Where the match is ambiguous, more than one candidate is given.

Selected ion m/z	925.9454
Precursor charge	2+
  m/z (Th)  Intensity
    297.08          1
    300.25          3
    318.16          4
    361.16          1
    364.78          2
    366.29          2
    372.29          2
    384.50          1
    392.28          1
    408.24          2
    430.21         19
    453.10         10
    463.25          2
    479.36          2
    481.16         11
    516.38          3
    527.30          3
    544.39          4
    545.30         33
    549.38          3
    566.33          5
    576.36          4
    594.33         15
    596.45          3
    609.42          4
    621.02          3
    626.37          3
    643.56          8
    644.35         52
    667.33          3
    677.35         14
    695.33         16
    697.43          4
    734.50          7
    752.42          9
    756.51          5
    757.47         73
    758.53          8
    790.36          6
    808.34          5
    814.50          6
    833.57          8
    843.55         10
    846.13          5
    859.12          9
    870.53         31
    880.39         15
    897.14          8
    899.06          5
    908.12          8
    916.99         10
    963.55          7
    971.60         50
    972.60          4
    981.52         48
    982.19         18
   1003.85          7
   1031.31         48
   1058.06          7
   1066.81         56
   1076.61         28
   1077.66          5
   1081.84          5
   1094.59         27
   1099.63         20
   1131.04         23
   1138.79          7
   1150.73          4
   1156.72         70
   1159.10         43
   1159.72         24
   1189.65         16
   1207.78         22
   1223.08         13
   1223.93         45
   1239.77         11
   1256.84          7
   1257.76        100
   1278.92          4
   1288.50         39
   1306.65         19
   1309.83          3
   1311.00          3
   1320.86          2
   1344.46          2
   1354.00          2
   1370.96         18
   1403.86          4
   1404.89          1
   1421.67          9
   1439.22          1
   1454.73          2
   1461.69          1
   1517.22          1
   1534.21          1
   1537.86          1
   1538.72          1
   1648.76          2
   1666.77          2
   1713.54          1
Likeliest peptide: DSDYITGQTIIVDGGMR[+10.0083]
Confidence: 0.99
PTMs: a heavy SILAC label on R17
Error: +0.4 ppm
Cleavages seen: 11 of 16
From protein: Diacetyl reductase [(S)-acetoin forming] (butA, P66775)
Protein's organism: Staphylococcus aureus
Order taken from the database: D1-D3, G14-R17
Peak identities:
b3-H2O 300.25
b3 318.16
y4 430.21
a4 453.10
b4-H2O 463.25
b4 481.16
y5-H2O 527.30
y5 545.30
a5 566.33
b5-H2O 576.36
b5 594.33
y6-H2O 626.37
y6 644.35
a6 667.33
b6-H2O 677.35
b6 695.33
b7-H2O 734.50
b7 752.42
y7 757.47
y7 iso1 758.53
y8 870.53
b8 880.39
p-H2O^2 916.99
b9-H2O 963.55
y9 971.60
y9 iso1 972.60
b9 981.52
b10-H2O 1076.61
b10 1094.59
y10 1099.63
y11-H2O 1138.79
y11 1156.72
b11-H2O 1189.65
b11 1207.78
y12-H2O 1239.77
y12 1257.76
b12 1306.65
y13 1370.96
b13-H2O 1403.86
b13-H2O iso1 1404.89
b13 1421.67

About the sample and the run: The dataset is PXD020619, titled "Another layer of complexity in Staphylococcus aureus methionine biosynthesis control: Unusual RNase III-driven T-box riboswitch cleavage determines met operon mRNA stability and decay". The sample was obtained from Staphylococcus aureus subsp. aureus str. Newman. Conditions of this sample: strain: Newman; material: cells; medium: chemically defined medium without methionine; treatment: methionine addition after methionine deprivation; dose: 10 mM methionine. The sample was digested using trypsin. Fragment masses are of low resolution, good to about 0.5 m/z.